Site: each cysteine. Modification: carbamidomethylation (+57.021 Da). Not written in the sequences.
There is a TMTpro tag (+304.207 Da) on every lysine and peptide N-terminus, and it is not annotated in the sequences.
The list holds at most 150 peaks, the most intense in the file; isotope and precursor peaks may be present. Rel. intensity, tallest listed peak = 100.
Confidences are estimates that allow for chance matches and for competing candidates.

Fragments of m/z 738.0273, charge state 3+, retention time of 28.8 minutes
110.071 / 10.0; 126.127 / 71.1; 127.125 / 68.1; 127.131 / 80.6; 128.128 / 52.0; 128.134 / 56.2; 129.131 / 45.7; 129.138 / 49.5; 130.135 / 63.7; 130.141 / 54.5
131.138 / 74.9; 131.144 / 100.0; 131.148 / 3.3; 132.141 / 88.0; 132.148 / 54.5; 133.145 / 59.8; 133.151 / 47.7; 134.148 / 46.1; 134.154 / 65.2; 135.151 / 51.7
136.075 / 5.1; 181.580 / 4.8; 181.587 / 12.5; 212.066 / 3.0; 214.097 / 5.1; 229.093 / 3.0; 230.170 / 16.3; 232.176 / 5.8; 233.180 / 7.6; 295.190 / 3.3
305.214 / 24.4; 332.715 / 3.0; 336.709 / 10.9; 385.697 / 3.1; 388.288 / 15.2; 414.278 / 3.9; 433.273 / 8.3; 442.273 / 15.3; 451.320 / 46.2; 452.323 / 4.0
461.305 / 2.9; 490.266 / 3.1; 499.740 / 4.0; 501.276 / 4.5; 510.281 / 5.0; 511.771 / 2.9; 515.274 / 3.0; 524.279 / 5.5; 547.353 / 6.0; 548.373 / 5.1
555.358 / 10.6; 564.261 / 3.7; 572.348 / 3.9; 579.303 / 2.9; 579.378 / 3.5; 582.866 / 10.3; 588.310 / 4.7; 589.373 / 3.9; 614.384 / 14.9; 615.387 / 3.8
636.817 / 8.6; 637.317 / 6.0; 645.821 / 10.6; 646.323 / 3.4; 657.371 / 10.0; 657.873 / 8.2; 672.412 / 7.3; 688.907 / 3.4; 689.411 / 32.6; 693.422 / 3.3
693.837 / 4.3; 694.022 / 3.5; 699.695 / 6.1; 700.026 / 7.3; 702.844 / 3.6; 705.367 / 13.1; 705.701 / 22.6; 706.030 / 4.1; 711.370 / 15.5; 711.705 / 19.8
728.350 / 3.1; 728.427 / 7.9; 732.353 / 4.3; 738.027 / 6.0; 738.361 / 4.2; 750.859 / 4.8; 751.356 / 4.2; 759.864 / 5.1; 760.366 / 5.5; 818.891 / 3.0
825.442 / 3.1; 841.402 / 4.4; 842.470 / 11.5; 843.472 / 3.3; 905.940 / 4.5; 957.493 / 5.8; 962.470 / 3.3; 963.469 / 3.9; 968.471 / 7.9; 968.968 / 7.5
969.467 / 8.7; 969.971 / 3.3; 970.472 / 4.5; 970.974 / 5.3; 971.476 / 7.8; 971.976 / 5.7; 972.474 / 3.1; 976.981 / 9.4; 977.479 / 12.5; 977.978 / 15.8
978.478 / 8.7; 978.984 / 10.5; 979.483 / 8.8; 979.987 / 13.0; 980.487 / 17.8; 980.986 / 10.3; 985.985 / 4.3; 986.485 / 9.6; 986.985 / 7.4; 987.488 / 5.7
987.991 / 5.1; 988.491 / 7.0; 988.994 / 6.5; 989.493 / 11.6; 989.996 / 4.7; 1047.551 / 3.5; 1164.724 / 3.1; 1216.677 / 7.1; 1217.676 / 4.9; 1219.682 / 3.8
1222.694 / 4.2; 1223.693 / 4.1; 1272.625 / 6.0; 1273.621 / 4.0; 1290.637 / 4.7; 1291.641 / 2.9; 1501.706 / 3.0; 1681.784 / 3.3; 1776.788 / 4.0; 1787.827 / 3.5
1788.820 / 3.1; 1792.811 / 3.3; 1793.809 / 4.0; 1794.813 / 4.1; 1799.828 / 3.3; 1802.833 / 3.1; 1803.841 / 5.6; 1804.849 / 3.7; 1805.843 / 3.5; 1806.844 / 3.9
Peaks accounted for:
- 126.127: tag reporter
- 127.125: tag reporter
- 127.131: tag reporter
- 128.128: tag reporter
- 128.134: tag reporter
- 129.131: tag reporter
- 129.138: tag reporter
- 130.135: tag reporter
- 130.141: tag reporter
- 131.138: tag reporter
- 131.144: tag reporter
- 131.148: tag reporter
- 132.141: tag reporter
- 132.148: tag reporter
- 133.145: tag reporter
- 133.151: tag reporter
- 134.148: tag reporter
- 134.154: tag reporter
- 135.151: tag reporter
- 136.075: imm(Y)
- 295.190: b2^2
- 305.214: whole tag
- 336.709: b3-H3PO4^2
- 385.697: b3^2
- 433.273: b1
- 451.320: y1
- 452.323: y1 isotope
- 499.740: b5^2
- 515.274: b6-H3PO4^2
- 564.261: b6^2
- 572.348: b2-NH3
- 579.303: b7-H3PO4^2
- 589.373: b2
- 614.384: y2
- 615.387: y2 isotope
- 636.817: b8-H3PO4^2
- 637.317: b8-H3PO4^2 isotope
- 672.412: b3-H3PO4
- 693.837: b9-H3PO4^2
- 705.367: precursor-H3PO4^3
- 705.701: precursor-H3PO4^3 isotope
- 706.030: precursor-H3PO4^3 2nd isotope
- 728.427: y3
- 732.353: precursor-NH3^3
- 738.027: precursor^3
- 738.361: precursor^3 isotope
- 750.859: b10-H3PO4^2
- 751.356: b10-H3PO4^2 isotope
- 825.442: y4-NH3
- 842.470: y4
- 843.472: y4 isotope
- 957.493: y5
- 1272.625: b8-H3PO4
- 1273.621: b8-H3PO4 isotope
Interpretation: QRT[Phospho]NNEQDNNYK
Confidence in the match: very strong
Alternatives: none in contention
Elemental formula: C76[13C]14H145N24[15N]4O34P | Calculated monoisotopic mass: 2211.0567 Da | Mass error: +1.5 ppm | Explained intensity: 69% | From protein: Epoxide hydrolase 2 (PF3D7_1401300, Q8IM75) | Position in protein: 109-120 | Species: Plasmodium falciparum

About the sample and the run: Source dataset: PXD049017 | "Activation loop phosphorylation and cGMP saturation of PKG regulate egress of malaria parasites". Source organism: Plasmodium falciparum 3D7. Cleaved with trypsin. Acquired on Orbitrap Eclipse with HCD.